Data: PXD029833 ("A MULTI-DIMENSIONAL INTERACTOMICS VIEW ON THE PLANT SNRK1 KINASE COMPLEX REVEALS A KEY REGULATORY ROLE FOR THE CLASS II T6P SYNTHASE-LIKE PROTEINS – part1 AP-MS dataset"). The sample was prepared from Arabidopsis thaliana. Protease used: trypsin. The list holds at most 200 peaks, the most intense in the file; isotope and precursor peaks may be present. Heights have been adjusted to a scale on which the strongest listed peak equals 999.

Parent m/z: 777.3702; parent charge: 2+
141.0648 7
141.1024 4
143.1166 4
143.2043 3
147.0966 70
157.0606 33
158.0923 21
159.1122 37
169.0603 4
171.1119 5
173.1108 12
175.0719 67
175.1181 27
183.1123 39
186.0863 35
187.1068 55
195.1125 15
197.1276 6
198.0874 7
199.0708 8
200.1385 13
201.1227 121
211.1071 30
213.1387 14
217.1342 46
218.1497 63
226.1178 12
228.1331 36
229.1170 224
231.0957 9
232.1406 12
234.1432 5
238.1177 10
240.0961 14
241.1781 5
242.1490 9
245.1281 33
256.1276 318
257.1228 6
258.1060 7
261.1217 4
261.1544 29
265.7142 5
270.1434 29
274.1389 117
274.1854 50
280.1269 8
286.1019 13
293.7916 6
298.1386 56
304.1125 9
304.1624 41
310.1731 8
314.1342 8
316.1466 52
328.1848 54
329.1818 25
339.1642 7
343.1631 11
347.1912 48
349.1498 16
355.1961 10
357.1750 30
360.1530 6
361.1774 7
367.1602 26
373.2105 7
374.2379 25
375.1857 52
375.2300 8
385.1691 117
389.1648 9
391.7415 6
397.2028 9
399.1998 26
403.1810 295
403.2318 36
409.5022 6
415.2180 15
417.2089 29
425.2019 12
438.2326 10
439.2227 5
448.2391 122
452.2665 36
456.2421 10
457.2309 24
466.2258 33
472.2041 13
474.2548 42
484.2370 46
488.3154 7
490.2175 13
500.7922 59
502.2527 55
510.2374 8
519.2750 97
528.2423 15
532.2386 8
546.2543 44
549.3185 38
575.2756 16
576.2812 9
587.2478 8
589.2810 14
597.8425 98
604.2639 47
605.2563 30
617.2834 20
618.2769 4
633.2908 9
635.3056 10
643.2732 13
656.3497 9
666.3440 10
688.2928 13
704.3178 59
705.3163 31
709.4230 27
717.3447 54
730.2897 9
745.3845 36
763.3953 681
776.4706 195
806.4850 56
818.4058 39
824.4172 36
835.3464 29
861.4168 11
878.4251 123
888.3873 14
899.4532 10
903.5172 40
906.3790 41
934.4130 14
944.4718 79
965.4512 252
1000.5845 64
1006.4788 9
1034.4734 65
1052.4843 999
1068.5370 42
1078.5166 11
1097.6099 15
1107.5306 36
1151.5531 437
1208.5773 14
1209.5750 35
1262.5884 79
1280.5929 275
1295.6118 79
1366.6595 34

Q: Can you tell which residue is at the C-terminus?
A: Lysine, i.e. K.

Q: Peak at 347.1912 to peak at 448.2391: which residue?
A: Difference 101.0479, in line with threonine (T) (residue mass 101.0477).

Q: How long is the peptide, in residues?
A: Its length is 15 residues.

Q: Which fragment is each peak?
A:
157.0606  b2-H2O
159.1122  SV-CO internal
175.0719  b2
187.1068  SV internal
200.1385  y2-H2O
201.1227  y2-NH3
211.1071  VE-H2O internal
217.1342  PF-CO internal
218.1497  y2
229.1170  VE internal
231.0957  TE internal
245.1281  PF internal
256.1276  b3-H2O
274.1389  b3
298.1386  SVE-H2O internal
310.1731  VEV-H2O internal
316.1466  SVE internal
328.1848  VEV internal
329.1818  y3-H2O
347.1912  y3
360.1530  DPF internal
375.1857  a4
385.1691  b4-H2O
389.1648  VSSD internal
403.1810  b4
415.2180  SVEV internal
417.2089  PFAT internal
448.2391  y4
474.2548  a5
484.2370  b5-H2O
502.2527  b5
519.2750  y5
546.2543  PFATE internal
589.2810  b6
666.3440  y6
745.3845  y7-H2O
763.3953  y7
878.4251  y8
888.3873  b9
965.4512  y9
1034.4734  y10-H2O
1052.4843  y10
1151.5531  y11
1262.5884  y12-H2O
1280.5929  y12

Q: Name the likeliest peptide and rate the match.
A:
* SSVEVSSDPFATEAK (secure)

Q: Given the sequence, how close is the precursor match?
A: m/z calculated: 777.3701. Resulting error: +0.1 ppm.

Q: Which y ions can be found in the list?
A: y2, y3, y4, y5, y6, y7, y8, y9, y10, y11 and y12.

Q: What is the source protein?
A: Ribonuclease TUDOR 1 (TSN1, Q8VZG7), residues 265 to 279; it is shared, with other genes numbering 2.